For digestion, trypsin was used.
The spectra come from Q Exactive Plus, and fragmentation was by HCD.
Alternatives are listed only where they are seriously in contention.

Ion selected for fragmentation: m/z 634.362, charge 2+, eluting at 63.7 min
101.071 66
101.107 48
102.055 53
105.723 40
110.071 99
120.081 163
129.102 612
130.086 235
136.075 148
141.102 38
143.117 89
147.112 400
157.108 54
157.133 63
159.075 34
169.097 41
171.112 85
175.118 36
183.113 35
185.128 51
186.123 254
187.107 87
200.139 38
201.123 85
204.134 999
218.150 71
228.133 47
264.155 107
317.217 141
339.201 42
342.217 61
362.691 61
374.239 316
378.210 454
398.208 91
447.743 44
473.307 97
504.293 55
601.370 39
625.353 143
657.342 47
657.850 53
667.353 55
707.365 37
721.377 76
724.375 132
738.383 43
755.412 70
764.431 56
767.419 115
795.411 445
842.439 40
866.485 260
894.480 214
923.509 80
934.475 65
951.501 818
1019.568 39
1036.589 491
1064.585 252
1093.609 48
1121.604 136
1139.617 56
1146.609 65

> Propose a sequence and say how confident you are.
{"RTFVYGAVGIGK": "99%"}

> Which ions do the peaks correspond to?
[(204.134, "y2+"), (951.501, "b9+"), (129.102, "y1-H2O+"), (1036.589, "a10+"), (795.411, "b7+"), (147.112, "y1+"), (374.239, "y4+"), (866.485, "a8+"), (186.123, "y2-H2O+"), (1064.585, "b10+"), (130.086, "y1-NH3+"), (894.480, "b8+"), (120.081, "immonium F"), (136.075, "immonium Y"), (625.353, "prec-H2O++"), (317.217, "y3+"), (1121.604, "b11+"), (724.375, "b6+"), (767.419, "a7+"), (473.307, "y5+"), (398.208, "b7++"), (143.117, "internal AV-CO"), (187.107, "y2-NH3+"), (171.112, "internal AV"), (923.509, "a9+"), (934.475, "b9-NH3+"), (362.691, "b6++"), (764.431, "y8+"), (667.353, "b5+"), (504.293, "b4+"), (101.107, "immonium K"), (1093.609, "y11-H2O+"), (228.133, "internal GAV"), (447.743, "b8++"), (601.370, "y7+")]

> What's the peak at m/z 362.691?
m/z 362.691 corresponds to b6++, i.e. the first 6 residues (RTFVYG), charge 2+.